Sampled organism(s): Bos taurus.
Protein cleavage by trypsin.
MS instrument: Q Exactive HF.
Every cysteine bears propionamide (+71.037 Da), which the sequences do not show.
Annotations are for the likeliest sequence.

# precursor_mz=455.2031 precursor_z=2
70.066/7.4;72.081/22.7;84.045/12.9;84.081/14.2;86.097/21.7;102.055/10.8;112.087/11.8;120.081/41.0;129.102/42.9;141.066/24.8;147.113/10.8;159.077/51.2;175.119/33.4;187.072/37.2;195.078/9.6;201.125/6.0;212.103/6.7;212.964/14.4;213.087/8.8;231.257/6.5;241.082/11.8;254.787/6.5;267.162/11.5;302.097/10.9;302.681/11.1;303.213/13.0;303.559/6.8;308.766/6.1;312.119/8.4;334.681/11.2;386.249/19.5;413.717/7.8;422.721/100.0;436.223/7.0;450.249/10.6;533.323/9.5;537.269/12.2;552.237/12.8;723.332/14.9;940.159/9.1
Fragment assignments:
mz,ion
84.045,immonium E-H2O
84.081,immonium K-NH3
102.055,immonium E
129.102,y1-H2O
147.113,y1
159.077,a2
187.072,b2
302.097,b3
436.223,y4
537.269,y5
723.332,y7
Candidate: GEDATGMTK
ID confidence: secure, 98%
Mods: none
Error: +0.8 ppm
Intensity explained: 32%
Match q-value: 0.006
Measured neutral mass: 908.392 Da